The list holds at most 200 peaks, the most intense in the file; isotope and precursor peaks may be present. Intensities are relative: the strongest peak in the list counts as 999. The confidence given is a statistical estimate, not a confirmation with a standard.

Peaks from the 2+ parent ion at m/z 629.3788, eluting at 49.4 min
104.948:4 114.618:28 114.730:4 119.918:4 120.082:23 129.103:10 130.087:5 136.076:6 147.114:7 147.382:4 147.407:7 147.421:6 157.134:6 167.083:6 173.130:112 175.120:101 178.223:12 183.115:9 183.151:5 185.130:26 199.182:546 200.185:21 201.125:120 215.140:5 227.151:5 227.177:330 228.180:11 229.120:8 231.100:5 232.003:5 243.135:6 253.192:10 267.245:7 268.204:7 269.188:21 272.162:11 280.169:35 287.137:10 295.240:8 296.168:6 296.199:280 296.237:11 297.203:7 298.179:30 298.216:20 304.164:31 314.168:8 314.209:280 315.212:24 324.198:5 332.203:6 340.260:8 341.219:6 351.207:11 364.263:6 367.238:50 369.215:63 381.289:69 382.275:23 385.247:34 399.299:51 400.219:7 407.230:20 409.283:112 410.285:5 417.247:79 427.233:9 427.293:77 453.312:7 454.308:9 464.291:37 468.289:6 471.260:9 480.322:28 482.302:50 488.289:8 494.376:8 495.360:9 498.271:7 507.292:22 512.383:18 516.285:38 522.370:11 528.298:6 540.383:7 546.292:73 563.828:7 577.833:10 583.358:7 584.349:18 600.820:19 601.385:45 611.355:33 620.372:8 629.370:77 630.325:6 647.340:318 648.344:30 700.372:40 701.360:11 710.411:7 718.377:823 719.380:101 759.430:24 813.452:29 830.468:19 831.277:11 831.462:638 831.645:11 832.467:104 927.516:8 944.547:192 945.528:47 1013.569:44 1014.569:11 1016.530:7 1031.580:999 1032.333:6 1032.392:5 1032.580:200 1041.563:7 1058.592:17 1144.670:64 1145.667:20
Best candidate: LLSLLATEIER
ID confidence: almost certain
PTMs: none; Theoretical neutral mass: 1256.7340 Da; Error: +7.2 ppm; Share of listed intensity explained: 85%; Cleavages seen: 10 of 10
Annotated peaks: int. LA-CO at 157.134 | int. LS-CO at 173.130 | y1 at 175.120 | int. LS-H2O at 183.115 | int. LA at 185.130 | a2 at 199.182 | a2 iso1 at 200.185 | int. LS at 201.125 | int. EI-CO at 215.140 | b2 at 227.177 | b2 iso1 at 228.180 | int. TE at 231.100 | int. EI at 243.135 | y2-NH3 at 287.137 | b3-H2O at 296.199 | b3-H2O iso1 at 297.203 | int. LLA at 298.216 | y2 at 304.164 | b3 at 314.209 | b3 iso1 at 315.212 | int. SLLA at 385.247 | a4 at 399.299 | y3-NH3 at 400.219 | y7-H2O++ at 407.230 | b4-H2O at 409.283 | b4-H2O iso1 at 410.285 | y3 at 417.247 | b4 at 427.293 | y9-H2O++ at 507.292 | a5 at 512.383 | b5-H2O at 522.370 | b5 at 540.383 | y4 at 546.292 | y10-H2O++ at 563.828 | precursor-H2O++ at 620.372 | precursor++ at 629.370 | y5 at 647.340 | y5 iso1 at 648.344 | y6-H2O at 700.372 | y6 at 718.377 | y6 iso1 at 719.380 | y7-H2O at 813.452 | y7 at 831.462 | y7 iso1 at 832.467 | y8-NH3 at 927.516 | y8 at 944.547 | y9-H2O at 1013.569 | y9-H2O iso1 at 1014.569 | y9 at 1031.580 | y9 iso1 at 1032.580 | y10 at 1144.670 | y10 iso1 at 1145.667

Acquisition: Sample conditions: run type: standard; material: synthetic tryptic peptide pool. Recorded with HCD fragmentation (instrument: Orbitrap Fusion ETD). Source: synthetic peptides.